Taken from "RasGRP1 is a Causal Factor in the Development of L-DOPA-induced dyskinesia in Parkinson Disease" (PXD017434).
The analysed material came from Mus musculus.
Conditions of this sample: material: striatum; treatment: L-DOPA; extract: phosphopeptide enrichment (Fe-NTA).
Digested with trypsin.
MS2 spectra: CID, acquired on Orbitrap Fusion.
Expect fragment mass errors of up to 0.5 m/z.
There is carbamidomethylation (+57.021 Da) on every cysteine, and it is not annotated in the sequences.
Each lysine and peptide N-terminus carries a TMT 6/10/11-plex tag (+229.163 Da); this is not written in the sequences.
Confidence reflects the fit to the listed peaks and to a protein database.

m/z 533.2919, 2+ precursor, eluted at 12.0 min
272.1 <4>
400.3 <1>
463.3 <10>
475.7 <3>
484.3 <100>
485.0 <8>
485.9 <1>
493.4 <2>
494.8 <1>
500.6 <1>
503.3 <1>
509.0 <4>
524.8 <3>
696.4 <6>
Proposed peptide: VRT[+79.9663]AGPR (confidence 0.98)
Modifications: phosphorylation on T3
Precursor error: -0.2 ppm
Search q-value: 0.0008
Protein: E3 ubiquitin-protein ligase RNF217 (Rnf217, D3YYI7)
Position in protein: 35-41
Organism: Mus musculus
Fragment annotation:
272.1: y2
696.4: b5-H3PO4
484.3: parent-H3PO4^2+